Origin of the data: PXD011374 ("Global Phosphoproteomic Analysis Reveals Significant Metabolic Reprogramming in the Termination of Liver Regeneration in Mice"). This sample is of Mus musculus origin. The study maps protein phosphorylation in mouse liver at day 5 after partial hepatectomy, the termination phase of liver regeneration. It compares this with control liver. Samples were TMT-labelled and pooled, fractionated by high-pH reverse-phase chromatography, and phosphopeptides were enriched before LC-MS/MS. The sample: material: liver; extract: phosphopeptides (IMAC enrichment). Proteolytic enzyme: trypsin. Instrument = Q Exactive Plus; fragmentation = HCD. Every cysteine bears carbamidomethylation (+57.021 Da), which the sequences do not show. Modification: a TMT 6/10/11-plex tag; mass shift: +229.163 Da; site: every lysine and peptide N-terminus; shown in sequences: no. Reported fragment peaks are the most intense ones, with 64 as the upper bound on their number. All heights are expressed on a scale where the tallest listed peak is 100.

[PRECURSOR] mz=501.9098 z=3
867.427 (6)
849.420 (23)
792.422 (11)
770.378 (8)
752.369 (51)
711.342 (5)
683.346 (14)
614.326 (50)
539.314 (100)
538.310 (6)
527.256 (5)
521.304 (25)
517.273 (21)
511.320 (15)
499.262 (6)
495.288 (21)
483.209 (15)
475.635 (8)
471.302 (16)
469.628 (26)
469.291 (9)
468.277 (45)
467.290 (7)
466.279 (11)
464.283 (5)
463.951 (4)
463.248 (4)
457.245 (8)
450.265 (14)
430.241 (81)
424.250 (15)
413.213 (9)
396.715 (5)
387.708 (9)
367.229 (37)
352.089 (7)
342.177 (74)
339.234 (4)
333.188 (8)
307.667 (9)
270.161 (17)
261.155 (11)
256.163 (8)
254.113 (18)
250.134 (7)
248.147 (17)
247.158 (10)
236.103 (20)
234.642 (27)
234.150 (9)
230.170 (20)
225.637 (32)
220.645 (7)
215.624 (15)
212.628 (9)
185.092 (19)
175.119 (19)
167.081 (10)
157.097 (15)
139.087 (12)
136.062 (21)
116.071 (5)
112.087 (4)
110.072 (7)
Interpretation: HTAPSS[+79.9663]PSPGTR, 0.98
Modified residues: phosphorylation on S6 | Chemical formula: C57[13C]4H100N18[15N]O23P | Calculated monoisotopic mass: 1502.7082 Da | Error: -0.4 ppm | Share of listed intensity explained: 68% | Bonds covered: 8 of 11 | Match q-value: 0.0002 | Taxon: Mus musculus | Order taken from the database: P4-S6, G10-T11
Peak identities: 110.072: imm. H, 112.087: imm. R-NH3, 157.097: int(PS-CO), 167.081: int(PS-H2O), 175.119: y1, 185.092: int(PS), 215.624: y4 2+, 225.637: b2-H2O 2+, 230.170: cleaved tag, 234.642: b2 2+, 250.134: y5-H2O 2+, 261.155: b3-H2O 2+, 270.161: b3 2+, 307.667: y6 2+, 333.188: y3, 339.234: a1, 342.177: y7-H3PO4 2+, 352.089: int(PSS[+79.9663]), 367.229: b1, 396.715: b6-H3PO4 2+, 413.213: y4-NH3, 430.241: y4, 450.265: b2-H2O, 468.277: b2, 483.209: y9 2+, 499.262: y5-H2O, 511.320: a3, 517.273: y5, 521.304: b3-H2O, 539.314: b3, 614.326: y6, 683.346: y7-H3PO4, 770.378: y8-H3PO4, 792.422: b6-H3PO4, 867.427: y9-H3PO4